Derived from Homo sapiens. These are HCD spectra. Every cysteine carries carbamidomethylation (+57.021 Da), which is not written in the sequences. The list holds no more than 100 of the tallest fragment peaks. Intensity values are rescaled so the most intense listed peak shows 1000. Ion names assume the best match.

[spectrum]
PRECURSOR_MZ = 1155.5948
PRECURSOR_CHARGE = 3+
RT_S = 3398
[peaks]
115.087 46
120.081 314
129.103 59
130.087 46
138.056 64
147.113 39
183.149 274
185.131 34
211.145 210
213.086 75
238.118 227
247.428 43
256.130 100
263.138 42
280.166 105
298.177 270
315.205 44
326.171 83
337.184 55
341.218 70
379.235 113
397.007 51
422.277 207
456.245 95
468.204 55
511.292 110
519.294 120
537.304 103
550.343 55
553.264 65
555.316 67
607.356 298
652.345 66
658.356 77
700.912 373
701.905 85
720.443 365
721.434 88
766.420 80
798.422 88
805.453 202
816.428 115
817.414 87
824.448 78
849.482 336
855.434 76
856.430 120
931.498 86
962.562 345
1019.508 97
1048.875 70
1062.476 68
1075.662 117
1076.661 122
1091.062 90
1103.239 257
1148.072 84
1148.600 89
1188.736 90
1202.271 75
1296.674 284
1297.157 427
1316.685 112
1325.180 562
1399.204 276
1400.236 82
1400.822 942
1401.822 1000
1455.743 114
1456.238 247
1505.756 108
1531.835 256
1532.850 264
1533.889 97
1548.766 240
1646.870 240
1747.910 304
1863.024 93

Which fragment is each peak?
1401.822 [y12 M+1], 1400.822 [y12], 1325.180 [y24^2+], 700.912 [y12^2+], 720.443 [y6], 962.562 [y8], 849.482 [y7], 120.081 [imm F], 1747.910 [y15], 607.356 [y5], 1296.674 [y23^2+], 183.149 [int PL-CO], 298.177 [int PLS], 1532.850 [y13 M+1], 1531.835 [y13], 1456.238 [y26^2+ M+1], 1548.766 [y28^2+], 1646.870 [y14], 238.118 [b3-H2O], 211.145 [int PL], 422.277 [y3], 1076.661 [y9 M+1], 856.430 [b9-NH3], 1075.662 [y9], 816.428 [b8], 1455.743 [y26^2+], 1316.685 [y24-NH3^2+], 511.292 [int PLSVN], 280.166 [int PLS-H2O], 537.304 [b6-H2O], 256.130 [b3], 456.245 [b5], 1188.736 [y10], 798.422 [b8-H2O], 1148.072 [y20^2+], 326.171 [int PDI], 766.420 [y13^2+], 658.356 [int PLSVNF], 855.434 [b9-H2O], 213.086 [int PD], 555.316 [b6], 129.103 [y1-H2O], 550.343 [y4], 130.087 [y1-NH3], 147.113 [y1]

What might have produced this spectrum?
GTPLSVNFGPTVDGDFLTDMPDILLELGQFKK (prob. 0.99)

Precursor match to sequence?
The theoretical value, m/z 1155.5934, yields a relative error of +1.2 ppm.

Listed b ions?
b3, b5, b6 and b8.

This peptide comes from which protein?
Cholinesterase (BCHE, P06276), residues 311 to 342.

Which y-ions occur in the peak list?
y1, y3, y4, y5, y6, y7, y8, y9, y10, y12, y13, y14, y15, y20, y23, y24, y26 and y28.